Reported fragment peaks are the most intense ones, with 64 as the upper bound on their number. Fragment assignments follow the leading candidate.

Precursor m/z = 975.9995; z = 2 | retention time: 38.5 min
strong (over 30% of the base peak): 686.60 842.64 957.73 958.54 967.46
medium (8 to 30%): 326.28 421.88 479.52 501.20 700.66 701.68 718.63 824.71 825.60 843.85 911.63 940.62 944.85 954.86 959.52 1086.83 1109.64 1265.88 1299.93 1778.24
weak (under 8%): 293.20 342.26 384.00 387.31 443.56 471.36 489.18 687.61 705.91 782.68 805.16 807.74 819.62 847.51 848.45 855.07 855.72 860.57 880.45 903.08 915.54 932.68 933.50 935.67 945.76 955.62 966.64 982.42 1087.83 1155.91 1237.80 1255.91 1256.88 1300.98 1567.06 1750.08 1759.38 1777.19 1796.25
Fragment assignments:
mz,ion
326.28,b(3)-H2O
387.31,y(3)
479.52,y(7)++ or a(4)
686.60,y(5)
687.61,y(5) 13C
718.63,b(6)-H2O
824.71,y(6)-H2O
825.60,y(6)-NH3
842.64,y(6)
847.51,b(7)-H2O
848.45,b(7)-NH3
855.07,y(13)++
911.63,y(14)++
940.62,y(7)-NH3
957.73,y(7)
966.64,a(8)
967.46,prec-H2O++
1086.83,y(8)
1087.83,y(8) 13C
1109.64,b(9)
1237.80,a(10)
1265.88,b(10)
1777.19,b(14)
Candidate sequences:
- ELTYQTEEDRK[+57.0215]NVLR (0.90)
PTMs: carbamidomethylation on K11 | Formula: C82H135N25O30 | Monoisotopic mass: 1949.9807 Da | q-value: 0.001 | Observed mass: 1949.984 Da

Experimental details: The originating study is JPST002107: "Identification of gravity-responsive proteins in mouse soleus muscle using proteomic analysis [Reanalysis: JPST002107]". This one is from Mus musculus. Proteins were subjected to digestion with trypsin. Instrument: LTQ Orbitrap Elite, CID. Low-resolution MS/MS; allow 0.5 m/z on fragment masses.